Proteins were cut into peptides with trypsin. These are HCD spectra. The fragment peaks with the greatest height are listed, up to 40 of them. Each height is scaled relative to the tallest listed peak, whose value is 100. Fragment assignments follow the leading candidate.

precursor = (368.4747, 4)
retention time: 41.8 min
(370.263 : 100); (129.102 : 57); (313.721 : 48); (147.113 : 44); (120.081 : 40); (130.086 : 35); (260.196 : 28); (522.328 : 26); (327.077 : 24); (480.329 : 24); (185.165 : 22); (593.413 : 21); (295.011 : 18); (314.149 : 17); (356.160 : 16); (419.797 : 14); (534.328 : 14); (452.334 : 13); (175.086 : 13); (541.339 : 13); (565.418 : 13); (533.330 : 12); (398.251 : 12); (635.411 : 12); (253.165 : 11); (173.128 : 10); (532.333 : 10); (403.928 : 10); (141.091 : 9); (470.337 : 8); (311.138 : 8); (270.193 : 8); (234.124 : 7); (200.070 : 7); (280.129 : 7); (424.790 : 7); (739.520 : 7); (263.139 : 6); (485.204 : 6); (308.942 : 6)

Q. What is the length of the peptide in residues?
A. Its length is 12 residues.

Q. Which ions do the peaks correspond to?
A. 147.113 is y1, 260.196 is y2, 470.337 is y4, 313.721 is y5^2+, 739.520 is y6, 370.263 is y6^2+, 419.797 is y7^2+, 541.339 is y9^2+, 403.928 is y10^3+, 129.102 is y1-H2O, 130.086 is y1-NH3, 532.333 is y9-H2O^2+, 234.124 is a2, 270.193 is IR internal, 480.329 is IRPI internal, 120.081 is F immonium

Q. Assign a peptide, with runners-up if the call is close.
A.
1. NFKENVIRPILK | 99%

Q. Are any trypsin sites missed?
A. After K3; 1 in total.

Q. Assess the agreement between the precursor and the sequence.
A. Computed m/z 368.4752, giving -1.5 ppm error.

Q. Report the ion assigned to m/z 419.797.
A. The peak at m/z 419.797 is y7^2+: the last 7 residues (VIRPILK), charge 2+.